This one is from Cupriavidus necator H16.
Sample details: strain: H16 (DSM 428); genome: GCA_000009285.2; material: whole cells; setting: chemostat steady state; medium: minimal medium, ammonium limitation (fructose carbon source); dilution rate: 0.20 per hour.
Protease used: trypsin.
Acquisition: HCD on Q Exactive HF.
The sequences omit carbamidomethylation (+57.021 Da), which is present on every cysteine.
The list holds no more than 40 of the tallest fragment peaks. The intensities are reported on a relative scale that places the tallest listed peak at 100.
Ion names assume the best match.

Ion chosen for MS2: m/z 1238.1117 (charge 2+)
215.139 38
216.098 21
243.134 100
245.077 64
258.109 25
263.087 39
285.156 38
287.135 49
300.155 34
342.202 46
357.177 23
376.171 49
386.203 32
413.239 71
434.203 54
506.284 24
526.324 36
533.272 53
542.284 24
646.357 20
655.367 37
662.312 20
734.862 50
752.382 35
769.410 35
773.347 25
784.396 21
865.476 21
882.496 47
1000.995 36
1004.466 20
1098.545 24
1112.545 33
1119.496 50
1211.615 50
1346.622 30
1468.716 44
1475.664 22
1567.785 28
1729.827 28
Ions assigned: 215.14 [int(LE-CO)]; 216.10 [int(TN)]; 243.13 [int(LE)]; 245.08 [y2-H2O]; 258.11 [int(QE)]; 263.09 [y2]; 285.16 [int(NAV)]; 287.14 [int(TNA)]; 300.16 [int(LDA)]; 342.20 [b3]; 357.18 [int(LEN)]; 376.17 [y3]; 386.20 [int(TNAV)]; 413.24 [b4]; 434.20 [int(FTNA)]; 526.32 [b5]; 655.37 [b6]; 752.38 [b7-NH3]; 769.41 [b7]; 882.50 [b8]; 1112.55 [b10]; 1211.62 [b11]; 1468.72 [b13]; 1567.79 [b14]
Rank 1: LLDALENLDDVQEVFTNAVIED
Chance of being right: 99%
Elemental formula: C108H171N25O41 | Theoretical neutral mass: 2474.2064 Da | Precursor mass error: +1.0 ppm | Intensity explained: 69% | Cleavages seen: 12 of 21 | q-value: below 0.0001 | From protein: Probable transcriptional regulatory protein H16_A0916 (H16_A0916, Q0KD59) | Protein positions: 220-241 | Organism: Cupriavidus necator | Observed mass: 2474.209 Da | Order not shown by the fragments: L1-D3, Q12-E13, F15-V19, E21-D22